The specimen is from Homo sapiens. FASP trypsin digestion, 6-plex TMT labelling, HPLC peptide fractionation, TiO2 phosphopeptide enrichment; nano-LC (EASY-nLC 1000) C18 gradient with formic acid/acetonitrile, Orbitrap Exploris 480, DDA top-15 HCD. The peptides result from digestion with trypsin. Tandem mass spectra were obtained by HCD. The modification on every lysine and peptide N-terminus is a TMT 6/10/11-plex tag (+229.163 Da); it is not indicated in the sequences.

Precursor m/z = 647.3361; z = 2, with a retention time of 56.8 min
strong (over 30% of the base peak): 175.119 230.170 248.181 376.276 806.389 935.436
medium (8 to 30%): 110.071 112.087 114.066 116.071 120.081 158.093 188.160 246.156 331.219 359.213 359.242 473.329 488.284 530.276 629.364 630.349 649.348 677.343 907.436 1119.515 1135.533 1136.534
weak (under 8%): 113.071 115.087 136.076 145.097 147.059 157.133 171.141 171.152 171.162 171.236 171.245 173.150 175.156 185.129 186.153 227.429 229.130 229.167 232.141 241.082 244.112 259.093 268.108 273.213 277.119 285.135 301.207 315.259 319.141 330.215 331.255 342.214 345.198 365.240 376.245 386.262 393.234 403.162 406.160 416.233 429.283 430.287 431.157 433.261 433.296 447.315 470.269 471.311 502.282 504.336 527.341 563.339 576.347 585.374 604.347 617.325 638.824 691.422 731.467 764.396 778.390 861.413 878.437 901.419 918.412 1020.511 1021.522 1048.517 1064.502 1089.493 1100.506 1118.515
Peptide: EGNFEEIAR (prob. 0.99)
Formula: C53[13C]4H89N14[15N]O19
Calculated monoisotopic mass: 1292.6564 Da
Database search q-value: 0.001
Protein match: DNA damage-binding protein 1 (DDB1, Q16531)
Protein positions: 939-947
Taxon: Homo sapiens
Order not shown by the fragments: none
Assigned peaks:
- immonium R-17, 112.087
- immonium F, 120.081
- y(1)-17, 158.093
- y(1), 175.119
- y(2)-17, 229.130
- cleaved tag, 230.170
- y(2), 246.156
- internal GNF, 319.141
- a(1), 331.219
- y(3)-17, 342.214
- b(1), 359.213
- y(3), 359.242
- internal FEE, 406.160
- b(2), 416.233
- y(4)-18, 470.269
- y(4), 488.284
- a(3), 502.282
- b(3), 530.276
- y(5), 617.325
- precursor-17^2, 638.824
- a(4), 649.348
- b(4), 677.343
- y(6), 764.396
- a(5), 778.390
- b(5), 806.389
- y(7)-17, 861.413
- y(7), 878.437
- a(6), 907.436
- b(6)-17, 918.412
- b(6), 935.436
- b(7), 1048.517